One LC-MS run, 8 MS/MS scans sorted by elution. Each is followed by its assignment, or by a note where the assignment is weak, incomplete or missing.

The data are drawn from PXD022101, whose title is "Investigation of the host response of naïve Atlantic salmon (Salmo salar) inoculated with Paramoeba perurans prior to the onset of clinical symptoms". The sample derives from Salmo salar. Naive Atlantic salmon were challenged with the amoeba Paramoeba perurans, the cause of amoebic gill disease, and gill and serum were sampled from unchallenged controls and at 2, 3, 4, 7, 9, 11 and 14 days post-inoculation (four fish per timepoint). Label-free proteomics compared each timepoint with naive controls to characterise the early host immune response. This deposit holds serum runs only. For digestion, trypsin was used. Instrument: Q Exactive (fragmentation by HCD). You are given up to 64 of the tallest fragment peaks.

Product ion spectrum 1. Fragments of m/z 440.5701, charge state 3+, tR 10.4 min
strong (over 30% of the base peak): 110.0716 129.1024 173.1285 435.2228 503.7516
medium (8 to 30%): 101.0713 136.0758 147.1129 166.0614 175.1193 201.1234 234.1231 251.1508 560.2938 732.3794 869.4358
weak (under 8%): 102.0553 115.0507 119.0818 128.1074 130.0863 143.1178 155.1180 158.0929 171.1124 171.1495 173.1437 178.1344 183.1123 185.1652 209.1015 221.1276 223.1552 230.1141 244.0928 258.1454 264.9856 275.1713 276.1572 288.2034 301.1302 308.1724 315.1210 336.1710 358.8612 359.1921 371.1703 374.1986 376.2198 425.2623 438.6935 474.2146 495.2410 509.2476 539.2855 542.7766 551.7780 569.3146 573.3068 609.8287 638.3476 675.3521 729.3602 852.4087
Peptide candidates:
- TVLHHYSH(cam)LR (35%)
- TVLHH(cam)YSHLR (10%)
- anything else (55%)
The peaks do not settle the modification site.
Peak assignments (first sequence):
  173.1285 a2
  110.0716 immonium H
  503.7516 y7++
  435.2228 y6++
  560.2938 y8++
  869.4358 y6
  251.1508 int(LH)
  175.1193 y1
  201.1234 b2
  732.3794 y5
  136.0758 immonium Y
  336.1710 y7+++
  569.3146 y4
  183.1123 b2-H2O
  223.1552 int(LH-CO)
  609.8287 y9++
  308.1724 int(H(cam)L)
  551.7780 y8-NH3++
  288.2034 y2
  276.1572 y4-H2O++
  495.2410 y7-NH3++
  301.1302 int(HY)
  852.4087 y6-NH3
  158.0929 y1-NH3

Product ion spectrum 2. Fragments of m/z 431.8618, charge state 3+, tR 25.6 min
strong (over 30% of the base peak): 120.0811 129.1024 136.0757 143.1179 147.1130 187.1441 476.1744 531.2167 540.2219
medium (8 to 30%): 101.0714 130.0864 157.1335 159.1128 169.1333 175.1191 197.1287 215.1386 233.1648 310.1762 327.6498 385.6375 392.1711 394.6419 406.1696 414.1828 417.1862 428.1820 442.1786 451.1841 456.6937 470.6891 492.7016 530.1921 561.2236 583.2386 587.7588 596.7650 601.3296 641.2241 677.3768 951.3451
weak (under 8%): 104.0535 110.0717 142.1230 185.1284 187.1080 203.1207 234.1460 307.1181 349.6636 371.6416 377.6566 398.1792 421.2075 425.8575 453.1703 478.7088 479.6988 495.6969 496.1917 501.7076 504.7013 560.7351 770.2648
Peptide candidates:
- TLAAPYAEEYK and a calcium ion in place of two protons (+37.947 Da), position not fixed by the fragments (90%)
Peak assignments:
  187.1441 a2
  540.2219 y9++
  136.0757 immonium Y
  531.2167 y9-H2O++
  129.1024 y1-H2O
  147.1130 y1
  130.0864 y1-NH3
  587.7588 y10-H2O++
  596.7650 y10++
  310.1762 y2
  197.1287 b2-H2O
  215.1386 b2
  421.2075 y3-H2O
  495.6969 y8-H2O++
  398.1792 y10+++
  425.8575 parent-H2O+++
  496.1917 y8-NH3++
  504.7013 y8++

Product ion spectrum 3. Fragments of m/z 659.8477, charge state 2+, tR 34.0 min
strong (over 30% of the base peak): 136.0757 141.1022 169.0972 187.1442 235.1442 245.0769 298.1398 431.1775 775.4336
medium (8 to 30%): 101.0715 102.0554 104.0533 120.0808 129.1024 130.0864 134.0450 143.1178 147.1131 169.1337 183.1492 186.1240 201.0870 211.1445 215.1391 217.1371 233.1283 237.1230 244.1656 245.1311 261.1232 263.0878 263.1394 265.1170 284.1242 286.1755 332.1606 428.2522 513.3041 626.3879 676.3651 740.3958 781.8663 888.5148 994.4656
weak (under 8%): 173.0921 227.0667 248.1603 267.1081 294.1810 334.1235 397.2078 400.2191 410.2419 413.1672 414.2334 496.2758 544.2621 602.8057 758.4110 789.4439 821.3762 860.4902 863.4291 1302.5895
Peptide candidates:
- VYLDK(cam)VLPAED (70%)
- anything else (30%)
Peak assignments:
  136.0757 immonium Y
  245.0769 y2-H2O
  235.1442 a2
  431.1775 y4
  298.1398 int(PAE)
  775.4336 b6
  263.1394 b2
  888.5148 b7
  134.0450 y1
  263.0878 y2
  102.0554 immonium E
  513.3041 int(LDK(cam)V)
  676.3651 b5
  245.1311 b2-H2O
  758.4110 b6-NH3
  414.2334 int(LDK(cam))
  413.1672 y4-H2O
  544.2621 y5
  400.2191 int(DK(cam)V)
  334.1235 y3

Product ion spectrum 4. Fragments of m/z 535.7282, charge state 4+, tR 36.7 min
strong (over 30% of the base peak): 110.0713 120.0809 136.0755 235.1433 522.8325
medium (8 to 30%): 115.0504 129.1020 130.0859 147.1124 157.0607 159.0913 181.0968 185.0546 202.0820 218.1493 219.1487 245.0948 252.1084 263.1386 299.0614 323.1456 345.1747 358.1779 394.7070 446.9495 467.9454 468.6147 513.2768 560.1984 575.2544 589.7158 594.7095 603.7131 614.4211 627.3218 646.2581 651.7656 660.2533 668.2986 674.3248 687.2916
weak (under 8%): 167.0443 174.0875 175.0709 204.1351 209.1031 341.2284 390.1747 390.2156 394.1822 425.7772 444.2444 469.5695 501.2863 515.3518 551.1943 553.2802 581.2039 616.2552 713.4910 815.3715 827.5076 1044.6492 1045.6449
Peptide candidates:
- YVSSGDSAAAGDSLFVANHAY + a calcium ion in place of two protons (+37.947 Da) (site open) (40%)
- anything else (60%)
Peak assignments:
  136.0755 immonium Y
  120.0809 immonium F
  235.1433 a2
  110.0713 immonium H
  575.2544 y5
  674.3248 y6
  323.1456 int(ANH)
  263.1386 b2
  651.7656 y12++
  687.2916 y13++
  390.1747 y3
  616.2552 y11++
  394.1822 int(ANHA)

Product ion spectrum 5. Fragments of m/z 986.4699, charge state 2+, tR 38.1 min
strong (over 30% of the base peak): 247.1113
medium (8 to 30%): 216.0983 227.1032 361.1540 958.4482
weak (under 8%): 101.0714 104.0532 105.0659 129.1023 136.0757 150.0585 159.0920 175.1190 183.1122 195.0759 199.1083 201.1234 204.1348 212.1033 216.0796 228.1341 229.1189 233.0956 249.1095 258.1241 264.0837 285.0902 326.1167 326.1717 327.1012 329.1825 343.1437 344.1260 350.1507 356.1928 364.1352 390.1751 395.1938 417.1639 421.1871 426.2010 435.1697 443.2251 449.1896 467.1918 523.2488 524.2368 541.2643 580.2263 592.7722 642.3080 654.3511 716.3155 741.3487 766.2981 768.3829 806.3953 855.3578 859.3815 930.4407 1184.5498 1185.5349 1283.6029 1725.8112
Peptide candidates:
- VEDTDRLEPEVSQLNPM (99%)
Chemical formula: C82H134N22O32S
Precursor error: -0.1 ppm
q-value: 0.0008
Protein: Lectin (LOC106597314, A0A1S3QVR5)
Protein positions: 182-198
Residues whose order the peaks leave open: V1-E2, D3-R6, L7-E8, P9-E10, S12-L14
Peak assignments:
  247.1113 y2
  958.4482 b8
  216.0983 int(SQ)
  227.1032 int(EP)
  361.1540 y3
  326.1717 int(PEV)
  1184.5498 b10
  344.1260 y3-NH3
  229.1189 b2
  1283.6029 b11
  592.7722 b10++
  343.1437 y3-H2O
  443.2251 int(SQLN)
  201.1234 a2
  199.1083 int(EP-CO)
  642.3080 b11++
  212.1033 int(NP)
  101.0714 immonium Q
  1725.8112 b15
  806.3953 b14++
  329.1825 int(SQL)
  150.0585 y1
  716.3155 b6
  541.2643 int(PEVSQ)
  741.3487 b13-NH3++
  228.1341 int(LN)
  356.1928 int(QLN)
  104.0532 immonium M

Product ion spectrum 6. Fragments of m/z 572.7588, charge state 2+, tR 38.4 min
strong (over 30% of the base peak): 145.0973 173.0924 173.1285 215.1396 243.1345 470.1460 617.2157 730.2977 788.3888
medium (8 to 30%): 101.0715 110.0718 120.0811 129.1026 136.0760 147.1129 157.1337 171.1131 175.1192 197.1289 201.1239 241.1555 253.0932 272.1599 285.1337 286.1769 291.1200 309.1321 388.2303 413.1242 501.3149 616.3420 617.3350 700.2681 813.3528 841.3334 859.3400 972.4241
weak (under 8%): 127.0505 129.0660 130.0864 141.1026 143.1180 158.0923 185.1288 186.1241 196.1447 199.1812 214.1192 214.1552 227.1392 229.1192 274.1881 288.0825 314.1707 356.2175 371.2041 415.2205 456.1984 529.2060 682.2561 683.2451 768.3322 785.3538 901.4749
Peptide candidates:
- TALELFGC(cam)D(-h2o)H (90%)
Chemical formula: C50H73N13O16S
Precursor error: +1.0 ppm
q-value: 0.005
Protein: Hemopexin (hpxa, A0A1S3PQV6)
Protein positions: 439-448
Residues whose order the peaks leave open: T1-A2, D9-H10
Peak assignments:
  173.0924 b2
  470.1460 y4
  617.2157 y5
  145.0973 a2
  730.2977 y6
  243.1345 int(LE)
  215.1396 int(LE-CO)
  110.0718 immonium H
  120.0811 immonium F
  413.1242 y3
  859.3400 y7
  253.0932 y2
  972.4241 y8
  286.1769 b3
  841.3334 y7-H2O
  157.1337 int(AL-CO)
  185.1288 int(AL)
  415.2205 b4
  314.1707 int(ALE)
  356.2175 int(LEL)

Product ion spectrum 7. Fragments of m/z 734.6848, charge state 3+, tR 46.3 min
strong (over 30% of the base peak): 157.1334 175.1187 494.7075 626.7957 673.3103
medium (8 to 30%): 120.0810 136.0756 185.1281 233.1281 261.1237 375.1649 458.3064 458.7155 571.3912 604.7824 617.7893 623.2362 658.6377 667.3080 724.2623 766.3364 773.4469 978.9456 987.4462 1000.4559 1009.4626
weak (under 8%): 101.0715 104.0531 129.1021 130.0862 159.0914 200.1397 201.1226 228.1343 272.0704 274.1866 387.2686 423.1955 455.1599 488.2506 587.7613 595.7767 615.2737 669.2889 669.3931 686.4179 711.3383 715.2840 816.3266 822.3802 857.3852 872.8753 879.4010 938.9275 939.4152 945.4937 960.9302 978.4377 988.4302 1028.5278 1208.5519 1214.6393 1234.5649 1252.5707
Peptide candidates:
- AIPYNLYDPATGDSDIALVR plus a calcium ion in place of two protons (+37.947 Da), site not determined (90%)
Protein: Coagulation factor VIIi (f7i, A0ABM3D8P3)
Protein positions: 262-281
Peak assignments:
  157.1334 a2
  673.3103 y18+++
  175.1187 y1
  571.3912 y5
  1009.4626 y18++
  773.4469 y7
  185.1281 b2
  458.3064 y4
  375.1649 int(PYN)
  136.0756 immonium Y
  1000.4559 y18-H2O++
  1214.6393 y12
  879.4010 y16++
  960.9302 y17++
  274.1866 y2
  822.3802 y15++
  686.4179 y6
  488.2506 int(IPYN)
  669.3931 y6-NH3
  945.4937 y9
  387.2686 y3
  1028.5278 y10-H2O

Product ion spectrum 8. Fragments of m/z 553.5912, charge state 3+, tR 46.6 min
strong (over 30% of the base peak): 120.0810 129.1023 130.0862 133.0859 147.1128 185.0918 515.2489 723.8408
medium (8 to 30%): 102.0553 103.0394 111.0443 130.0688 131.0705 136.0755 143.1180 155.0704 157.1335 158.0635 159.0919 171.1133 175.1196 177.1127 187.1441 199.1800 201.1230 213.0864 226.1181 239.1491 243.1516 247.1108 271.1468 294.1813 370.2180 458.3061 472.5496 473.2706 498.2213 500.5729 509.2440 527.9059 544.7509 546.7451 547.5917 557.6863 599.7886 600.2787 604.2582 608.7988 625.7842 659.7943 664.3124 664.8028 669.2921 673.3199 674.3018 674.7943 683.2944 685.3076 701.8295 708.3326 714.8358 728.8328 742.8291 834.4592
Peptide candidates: no reliable match